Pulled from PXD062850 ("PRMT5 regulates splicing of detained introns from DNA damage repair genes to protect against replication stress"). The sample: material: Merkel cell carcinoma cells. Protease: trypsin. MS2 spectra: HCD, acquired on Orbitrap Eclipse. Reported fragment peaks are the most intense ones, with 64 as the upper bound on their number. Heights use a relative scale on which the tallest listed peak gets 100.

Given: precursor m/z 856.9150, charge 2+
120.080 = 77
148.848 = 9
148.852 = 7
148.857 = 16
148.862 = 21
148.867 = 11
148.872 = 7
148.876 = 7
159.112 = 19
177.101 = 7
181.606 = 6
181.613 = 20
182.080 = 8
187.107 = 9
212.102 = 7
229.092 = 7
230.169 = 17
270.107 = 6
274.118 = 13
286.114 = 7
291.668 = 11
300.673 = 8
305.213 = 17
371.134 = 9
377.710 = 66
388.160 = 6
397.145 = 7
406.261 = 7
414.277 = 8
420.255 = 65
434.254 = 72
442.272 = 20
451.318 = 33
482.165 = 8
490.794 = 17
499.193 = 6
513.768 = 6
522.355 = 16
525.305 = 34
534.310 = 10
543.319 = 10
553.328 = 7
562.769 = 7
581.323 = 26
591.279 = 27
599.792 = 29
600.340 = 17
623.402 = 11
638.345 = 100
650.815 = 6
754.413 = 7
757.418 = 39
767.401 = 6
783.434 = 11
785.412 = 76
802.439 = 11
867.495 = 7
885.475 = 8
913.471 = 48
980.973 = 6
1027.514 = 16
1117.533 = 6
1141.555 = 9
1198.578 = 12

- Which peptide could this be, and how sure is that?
  (+304.21)-EFGFQNNGFSVY - 99%

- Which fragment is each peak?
  imm F 120.080, y1 182.080, NNG internal 286.114, tag ion 305.213, a1 406.261, b1 434.254, a2 553.328, b2 581.323, b3 638.345, a4 757.418, b4-H2O 767.401, b4 785.412, a5 885.475, b5 913.471, b6 1027.514, b7 1141.555, b8 1198.578

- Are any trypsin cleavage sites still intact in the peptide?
  No missed sites.

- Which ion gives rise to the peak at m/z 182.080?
  The ion observed at m/z 182.080 is y1. It represents the last residue (Y), charge 1+.

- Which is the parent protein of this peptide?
  Nuclear protein localization protein 4 homolog (NPLOC4, Q8TAT6), residues 36 to 47.

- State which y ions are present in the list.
  y1.